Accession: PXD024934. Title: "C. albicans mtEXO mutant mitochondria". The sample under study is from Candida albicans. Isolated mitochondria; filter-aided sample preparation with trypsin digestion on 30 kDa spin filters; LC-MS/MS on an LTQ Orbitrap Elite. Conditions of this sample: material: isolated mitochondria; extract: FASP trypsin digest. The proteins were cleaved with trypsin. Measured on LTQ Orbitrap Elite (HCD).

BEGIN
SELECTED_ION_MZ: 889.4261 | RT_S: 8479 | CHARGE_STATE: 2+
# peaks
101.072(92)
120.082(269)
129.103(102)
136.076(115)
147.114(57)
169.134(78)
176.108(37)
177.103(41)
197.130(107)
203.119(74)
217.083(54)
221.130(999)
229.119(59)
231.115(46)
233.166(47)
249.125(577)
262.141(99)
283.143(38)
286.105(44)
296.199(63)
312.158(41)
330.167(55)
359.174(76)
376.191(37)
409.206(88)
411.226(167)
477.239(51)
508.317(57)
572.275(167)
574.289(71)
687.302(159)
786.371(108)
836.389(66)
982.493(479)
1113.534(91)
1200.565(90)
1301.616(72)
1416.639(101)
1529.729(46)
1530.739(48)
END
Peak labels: 147.11 (y1 +K), 262.14 (y2 +D), 409.21 (y3 +F), 572.28 (y4 +Y), 687.30 (y5 +D), 786.37 (y6 +V), 982.49 (y8 +PV), 1113.53 (y9 +M), 1200.57 (y10 +S), 1301.62 (y11 +T), 1416.64 (y12 +D), 1529.73 (y13 +I), 249.13 (b2 +TF), 477.24 (b4 +ID), 129.10 (y1-H2O), 231.12 (b2-H2O), 221.13 (a2), 169.13 (internal-PV-CO), 197.13 (internal-PV), 217.08 (internal-DT), 229.12 (internal-ID), 296.20 (internal-PVV), 312.16 (internal-IDT-H2O), 330.17 (internal-IDT), 376.19 (internal-FID), 411.23 (internal-PVVD), 574.29 (internal-PVVDY), 120.08 (imm(F)), 136.08 (imm(Y)), 1530.74 (y13 M+1)
Top hit: TFIDTSMPVVDYFDK (confidence 99%)
Theoretical neutral mass: 1776.8280 Da; Bond coverage: 12 of 14; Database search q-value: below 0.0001; Source protein: Uridylate kinase (URA6, Q59KZ3); Organism: Candida albicans; Neutral mass: 1776.838 Da